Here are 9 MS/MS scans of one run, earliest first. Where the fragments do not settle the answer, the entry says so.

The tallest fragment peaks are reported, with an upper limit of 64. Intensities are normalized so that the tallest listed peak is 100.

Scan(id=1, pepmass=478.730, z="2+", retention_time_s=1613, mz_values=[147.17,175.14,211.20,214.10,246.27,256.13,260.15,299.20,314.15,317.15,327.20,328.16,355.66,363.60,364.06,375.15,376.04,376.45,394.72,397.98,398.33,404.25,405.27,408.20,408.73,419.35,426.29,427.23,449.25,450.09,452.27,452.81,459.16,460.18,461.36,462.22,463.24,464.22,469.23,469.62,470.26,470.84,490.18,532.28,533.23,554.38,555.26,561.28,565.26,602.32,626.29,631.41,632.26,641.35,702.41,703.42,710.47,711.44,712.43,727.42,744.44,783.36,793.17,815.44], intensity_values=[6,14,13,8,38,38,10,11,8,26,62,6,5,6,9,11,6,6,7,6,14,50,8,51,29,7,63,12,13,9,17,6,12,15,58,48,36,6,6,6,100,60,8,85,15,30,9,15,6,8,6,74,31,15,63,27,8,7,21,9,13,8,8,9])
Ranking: not identified

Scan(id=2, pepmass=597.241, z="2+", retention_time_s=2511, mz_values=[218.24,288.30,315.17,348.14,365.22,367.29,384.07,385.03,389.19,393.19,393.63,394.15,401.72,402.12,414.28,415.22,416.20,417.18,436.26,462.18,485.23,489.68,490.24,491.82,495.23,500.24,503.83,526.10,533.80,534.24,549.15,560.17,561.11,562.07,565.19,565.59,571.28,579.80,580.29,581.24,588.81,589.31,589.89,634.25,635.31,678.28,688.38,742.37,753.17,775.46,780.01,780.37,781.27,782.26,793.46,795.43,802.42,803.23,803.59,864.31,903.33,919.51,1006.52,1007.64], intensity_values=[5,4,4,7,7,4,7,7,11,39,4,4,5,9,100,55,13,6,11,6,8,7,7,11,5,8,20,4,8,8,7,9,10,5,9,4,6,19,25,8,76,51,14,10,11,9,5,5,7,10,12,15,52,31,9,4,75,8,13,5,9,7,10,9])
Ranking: no peptide assigned

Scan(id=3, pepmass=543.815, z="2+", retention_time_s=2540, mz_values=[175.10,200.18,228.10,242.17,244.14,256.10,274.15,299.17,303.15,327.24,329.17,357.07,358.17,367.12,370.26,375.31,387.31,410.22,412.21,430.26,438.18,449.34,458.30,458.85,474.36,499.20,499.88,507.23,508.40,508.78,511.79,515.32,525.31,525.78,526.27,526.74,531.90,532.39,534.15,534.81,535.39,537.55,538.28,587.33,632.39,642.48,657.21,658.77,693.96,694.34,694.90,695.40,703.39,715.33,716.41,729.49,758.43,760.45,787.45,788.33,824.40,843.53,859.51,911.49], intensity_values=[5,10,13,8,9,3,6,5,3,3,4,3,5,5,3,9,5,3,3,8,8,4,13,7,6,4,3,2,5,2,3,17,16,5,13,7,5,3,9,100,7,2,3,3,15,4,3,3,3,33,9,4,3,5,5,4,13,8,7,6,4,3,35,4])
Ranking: {"QVVGASAVTVR": "fairly high"}
Formula: C46H83N15O15
Explained intensity: 53%
Order not fixed by the main ion series: Q1-V2, S6-A7
Matched peaks:
175.10 → y1
200.18 → a2
228.10 → b2
274.15 → y2
299.17 → a3
327.24 → b3
367.12 → b4-NH3
375.31 → y3
438.18 → b5-NH3
474.36 → y4
525.31 → b6-NH3
534.81 → p-H2O 2+
632.39 → y6
694.34 → b8-H2O
703.39 → y7
760.45 → y8
859.51 → y9

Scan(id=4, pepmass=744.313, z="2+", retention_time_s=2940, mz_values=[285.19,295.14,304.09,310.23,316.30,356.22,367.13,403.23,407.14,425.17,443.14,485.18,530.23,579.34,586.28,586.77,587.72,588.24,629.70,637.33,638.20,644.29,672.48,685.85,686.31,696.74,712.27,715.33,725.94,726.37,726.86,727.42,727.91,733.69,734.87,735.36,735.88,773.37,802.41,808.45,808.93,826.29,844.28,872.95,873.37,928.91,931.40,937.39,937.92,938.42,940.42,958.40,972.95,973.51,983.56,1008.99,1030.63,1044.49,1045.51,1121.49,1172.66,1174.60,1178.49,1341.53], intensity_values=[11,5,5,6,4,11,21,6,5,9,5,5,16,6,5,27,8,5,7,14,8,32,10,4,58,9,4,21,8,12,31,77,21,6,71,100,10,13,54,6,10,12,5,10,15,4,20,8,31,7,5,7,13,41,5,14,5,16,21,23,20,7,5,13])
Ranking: no confident match

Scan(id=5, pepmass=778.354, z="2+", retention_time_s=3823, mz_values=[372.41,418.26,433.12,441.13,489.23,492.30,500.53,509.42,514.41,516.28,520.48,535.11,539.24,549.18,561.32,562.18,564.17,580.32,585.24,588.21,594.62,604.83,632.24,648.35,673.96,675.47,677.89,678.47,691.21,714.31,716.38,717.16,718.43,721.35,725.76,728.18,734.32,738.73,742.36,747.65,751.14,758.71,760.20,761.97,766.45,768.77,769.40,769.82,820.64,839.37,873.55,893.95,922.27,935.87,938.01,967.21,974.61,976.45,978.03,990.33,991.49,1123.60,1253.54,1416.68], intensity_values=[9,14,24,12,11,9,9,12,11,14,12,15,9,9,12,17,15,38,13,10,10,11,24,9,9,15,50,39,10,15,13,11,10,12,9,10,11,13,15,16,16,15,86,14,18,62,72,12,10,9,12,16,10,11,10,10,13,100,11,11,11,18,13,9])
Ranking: no confident match

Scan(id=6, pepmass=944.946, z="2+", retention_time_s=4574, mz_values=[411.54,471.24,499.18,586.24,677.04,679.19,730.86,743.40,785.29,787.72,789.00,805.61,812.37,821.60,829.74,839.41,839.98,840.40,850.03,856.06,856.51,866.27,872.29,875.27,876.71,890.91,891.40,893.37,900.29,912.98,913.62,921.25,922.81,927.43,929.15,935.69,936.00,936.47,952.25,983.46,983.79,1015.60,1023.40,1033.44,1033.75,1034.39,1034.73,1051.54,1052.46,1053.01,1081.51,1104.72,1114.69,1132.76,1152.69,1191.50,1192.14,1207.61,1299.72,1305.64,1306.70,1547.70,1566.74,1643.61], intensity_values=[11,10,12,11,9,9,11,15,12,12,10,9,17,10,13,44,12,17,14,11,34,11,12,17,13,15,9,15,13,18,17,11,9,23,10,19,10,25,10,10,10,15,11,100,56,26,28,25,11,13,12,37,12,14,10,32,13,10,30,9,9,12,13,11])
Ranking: {"VELELNSAPDNTDAIC[Carbamidomethyl]K": "high"}
Formula: C78H129N21O31S
Explained intensity: 34%
Source protein: RNA helicase (AB1Y20_009900, A0AB34K5W2)
Order not fixed by the main ion series: V1-L3, P9-D10, N11-K17
Matched peaks:
471.24 → b4
785.29 → b7
821.60 → y7
839.41 → b8-NH3
856.51 → b8
936.00 → p-H2O 2+
1015.60 → y9-H2O
1033.44 → y9
1051.54 → b10-NH3
1052.46 → b10-NH3 13C
1104.72 → y10
1191.50 → y11
1305.64 → y12
1306.70 → y12 13C
1547.70 → y14

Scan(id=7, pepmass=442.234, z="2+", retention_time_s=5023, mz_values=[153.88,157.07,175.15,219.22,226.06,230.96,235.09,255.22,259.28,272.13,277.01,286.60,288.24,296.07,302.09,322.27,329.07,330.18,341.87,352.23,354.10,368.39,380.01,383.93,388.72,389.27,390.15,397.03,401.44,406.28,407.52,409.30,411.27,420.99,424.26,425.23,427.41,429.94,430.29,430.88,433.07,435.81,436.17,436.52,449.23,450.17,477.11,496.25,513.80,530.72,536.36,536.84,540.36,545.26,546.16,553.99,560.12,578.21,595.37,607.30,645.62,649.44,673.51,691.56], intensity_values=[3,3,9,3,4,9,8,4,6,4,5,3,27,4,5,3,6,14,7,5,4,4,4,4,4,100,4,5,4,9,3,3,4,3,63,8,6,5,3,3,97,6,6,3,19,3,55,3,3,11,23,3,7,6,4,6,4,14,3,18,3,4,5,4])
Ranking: {"EFAFTLR": "fairly high"}
Formula: C42H62N10O11
Explained intensity: 45%
Source protein: Uncharacterized protein (AB1Y20_006893, A0AB34J332)
Order not fixed by the main ion series: E1-F2
Matched peaks:
175.15 → y1
288.24 → y2
330.18 → b3-H2O
389.27 → y3
390.15 → y3 13C
433.07 → p-H2O 2+
536.36 → y4
578.21 → b5-H2O
607.30 → y5

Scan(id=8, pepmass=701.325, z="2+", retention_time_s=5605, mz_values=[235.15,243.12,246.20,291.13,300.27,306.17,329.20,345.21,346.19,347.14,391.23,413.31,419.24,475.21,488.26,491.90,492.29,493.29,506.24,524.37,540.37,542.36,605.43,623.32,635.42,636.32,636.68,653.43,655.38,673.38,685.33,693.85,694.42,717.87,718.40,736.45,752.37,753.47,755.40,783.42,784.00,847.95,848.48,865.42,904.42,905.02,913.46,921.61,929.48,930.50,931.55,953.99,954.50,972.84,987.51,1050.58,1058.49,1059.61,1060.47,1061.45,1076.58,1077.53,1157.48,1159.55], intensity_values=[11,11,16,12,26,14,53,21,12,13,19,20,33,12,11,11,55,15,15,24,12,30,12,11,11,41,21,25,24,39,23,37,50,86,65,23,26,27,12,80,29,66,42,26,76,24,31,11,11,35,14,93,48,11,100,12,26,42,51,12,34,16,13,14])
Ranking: no peptide assigned

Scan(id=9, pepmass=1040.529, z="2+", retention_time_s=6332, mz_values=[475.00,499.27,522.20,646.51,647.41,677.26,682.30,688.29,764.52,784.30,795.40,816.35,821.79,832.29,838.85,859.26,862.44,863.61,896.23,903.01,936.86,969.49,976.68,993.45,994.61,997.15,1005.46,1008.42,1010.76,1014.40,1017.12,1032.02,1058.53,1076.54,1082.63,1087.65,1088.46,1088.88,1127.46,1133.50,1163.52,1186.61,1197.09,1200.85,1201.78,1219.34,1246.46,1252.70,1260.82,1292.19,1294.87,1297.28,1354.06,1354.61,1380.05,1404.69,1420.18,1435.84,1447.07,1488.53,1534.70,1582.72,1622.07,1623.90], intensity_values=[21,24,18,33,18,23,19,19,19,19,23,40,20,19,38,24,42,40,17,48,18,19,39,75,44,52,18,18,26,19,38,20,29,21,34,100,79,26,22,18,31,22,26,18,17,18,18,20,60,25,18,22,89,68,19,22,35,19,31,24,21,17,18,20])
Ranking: unknown

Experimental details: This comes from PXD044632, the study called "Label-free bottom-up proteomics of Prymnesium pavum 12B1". The sample derives from Prymnesium parvum. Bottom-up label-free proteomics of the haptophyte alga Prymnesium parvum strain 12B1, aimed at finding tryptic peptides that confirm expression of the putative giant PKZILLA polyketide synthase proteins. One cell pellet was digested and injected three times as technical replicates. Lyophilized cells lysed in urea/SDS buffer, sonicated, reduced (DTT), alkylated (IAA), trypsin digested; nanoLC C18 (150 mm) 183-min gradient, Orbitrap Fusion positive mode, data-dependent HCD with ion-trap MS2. Conditions of this sample: strain: 12B1; material: lyophilized cell pellet; extract: tryptic peptides (urea/SDS lysate). Cleavage enzyme: trypsin. Mass spectrometer Orbitrap Fusion, fragmentation CID. Fragment tolerance: 0.5 m/z.